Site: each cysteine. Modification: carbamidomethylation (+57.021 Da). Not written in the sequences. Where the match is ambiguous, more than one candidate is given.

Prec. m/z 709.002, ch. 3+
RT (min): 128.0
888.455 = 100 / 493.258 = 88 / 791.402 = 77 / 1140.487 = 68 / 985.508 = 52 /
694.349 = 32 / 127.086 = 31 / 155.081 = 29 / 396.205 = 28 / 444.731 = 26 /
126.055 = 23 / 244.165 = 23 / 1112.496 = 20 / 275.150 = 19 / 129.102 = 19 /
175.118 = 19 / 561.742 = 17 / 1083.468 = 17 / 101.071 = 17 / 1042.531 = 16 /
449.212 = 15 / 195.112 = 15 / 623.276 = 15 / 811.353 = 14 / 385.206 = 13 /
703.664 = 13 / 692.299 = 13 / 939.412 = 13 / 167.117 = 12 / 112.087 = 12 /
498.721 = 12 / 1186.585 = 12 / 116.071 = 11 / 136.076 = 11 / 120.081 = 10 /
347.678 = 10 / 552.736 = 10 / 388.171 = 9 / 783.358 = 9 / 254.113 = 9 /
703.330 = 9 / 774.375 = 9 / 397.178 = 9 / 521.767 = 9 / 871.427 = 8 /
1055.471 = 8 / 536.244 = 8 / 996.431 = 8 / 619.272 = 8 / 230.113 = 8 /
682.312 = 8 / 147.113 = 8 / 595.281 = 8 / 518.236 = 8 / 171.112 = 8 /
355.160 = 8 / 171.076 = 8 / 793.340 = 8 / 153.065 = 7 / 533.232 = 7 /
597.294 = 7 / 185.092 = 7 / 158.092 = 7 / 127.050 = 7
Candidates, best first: {"RYESSSTQGSGPPPPSSTFR": "very strong, 99%"}
Modifications: none
Formula: C90H137N27O33
Monoisotopic mass: 2123.9872 Da
Backbone bonds with an ion: 13 of 19
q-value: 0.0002
Residues whose order the peaks leave open: R1-E3, S6-T7, S16-F19
Annotated peaks: 175.118 is y1, 597.294 is y5, 694.349 is y6, 347.678 is y6²⁺, 791.402 is y7, 396.205 is y7²⁺, 888.455 is y8, 444.731 is y8²⁺, 985.508 is y9, 493.258 is y9²⁺, 1042.531 is y10, 521.767 is y10²⁺, 1186.585 is y12, 449.212 is b3, 536.244 is b4, 623.276 is b5, 811.353 is b7, 939.412 is b8, 996.431 is b9, 498.721 is b9²⁺, 1083.468 is b10, 1140.487 is b11, 619.272 is b12²⁺, 158.092 is y1-NH3, 774.375 is y7-NH3, 871.427 is y8-NH3, 518.236 is b4-H2O, 692.299 is b6-H2O, 793.340 is b7-H2O, 397.178 is b7-H2O²⁺, 533.232 is b10-H2O²⁺, 561.742 is b11-H2O²⁺, 595.281 is a5, 783.358 is a7, 1055.471 is a10, 1112.496 is a11, 703.330 is precursor-NH3³⁺, 127.086 is GP-CO internal, 155.081 is GP internal, 167.117 is PP-CO internal, 185.092 is PS internal, 195.112 is PP internal, 230.113 is TQ internal, 101.071 is Q immonium, 112.087 is R-NH3 immonium, 120.081 is F immonium, 136.076 is Y immonium, 703.664 is precursor-NH3³⁺ isotope

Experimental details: The specimen is from Brugia malayi. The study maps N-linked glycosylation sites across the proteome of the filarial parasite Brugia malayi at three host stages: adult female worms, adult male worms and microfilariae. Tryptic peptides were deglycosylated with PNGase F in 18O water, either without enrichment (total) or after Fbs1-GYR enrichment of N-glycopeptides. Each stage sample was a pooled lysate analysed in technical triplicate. Protein digestion was performed with trypsin. The mass spectrometer used for acquisition was Q Exactive.